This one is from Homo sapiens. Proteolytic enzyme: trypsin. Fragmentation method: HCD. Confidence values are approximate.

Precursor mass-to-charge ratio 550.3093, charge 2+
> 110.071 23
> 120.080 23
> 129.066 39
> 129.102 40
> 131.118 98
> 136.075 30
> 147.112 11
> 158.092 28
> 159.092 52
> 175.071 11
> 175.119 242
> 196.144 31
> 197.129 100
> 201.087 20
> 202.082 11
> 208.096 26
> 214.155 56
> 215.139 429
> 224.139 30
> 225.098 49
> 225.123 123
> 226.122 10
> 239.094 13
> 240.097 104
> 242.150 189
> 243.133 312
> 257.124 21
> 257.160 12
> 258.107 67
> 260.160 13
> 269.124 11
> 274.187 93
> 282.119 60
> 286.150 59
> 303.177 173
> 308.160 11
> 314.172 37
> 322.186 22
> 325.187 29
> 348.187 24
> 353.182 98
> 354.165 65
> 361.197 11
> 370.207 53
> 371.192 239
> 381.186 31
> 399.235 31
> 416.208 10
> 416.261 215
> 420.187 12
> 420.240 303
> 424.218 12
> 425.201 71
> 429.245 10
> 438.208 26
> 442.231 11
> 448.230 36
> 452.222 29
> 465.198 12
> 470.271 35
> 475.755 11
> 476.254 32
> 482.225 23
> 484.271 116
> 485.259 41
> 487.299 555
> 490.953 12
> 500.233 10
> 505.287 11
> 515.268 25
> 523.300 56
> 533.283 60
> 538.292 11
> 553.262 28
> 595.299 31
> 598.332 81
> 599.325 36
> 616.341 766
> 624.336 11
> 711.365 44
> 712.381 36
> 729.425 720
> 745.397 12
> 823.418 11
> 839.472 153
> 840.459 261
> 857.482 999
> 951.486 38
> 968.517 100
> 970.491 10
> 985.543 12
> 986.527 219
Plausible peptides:
* IQ[Deamidated]QLEALQR (very high)
Modifications: deamidation on Q2
Share of listed intensity explained: 77%
From protein: Aldehyde dehydrogenase, dimeric NADP-preferring (ALDH3A1, P30838)
Location: 27-35
Protein's organism: Homo sapiens
Stretches of unproven order: none
Peak identities:
158.092: y1-NH3
175.119: y1
201.087: internal EA
214.155: internal QL-CO
215.139: a2
225.123: b2-H2O
242.150: internal QL
243.133: b2
258.107: internal Q[Deamidated]Q
286.150: y2-NH3
303.177: y2
314.172: internal LEA
353.182: b3-H2O
354.165: b3-NH3
371.192: b3
399.235: y3-NH3
416.261: y3
420.240: y7-H2O 2+
429.245: y7 2+
442.231: internal QLEA
470.271: y4-NH3
487.299: y4
500.233: internal Q[Deamidated]QLE
598.332: y5-H2O
616.341: y5
729.425: y6
839.472: y7-H2O
840.459: y7-NH3
857.482: y7
968.517: y8-H2O
986.527: y8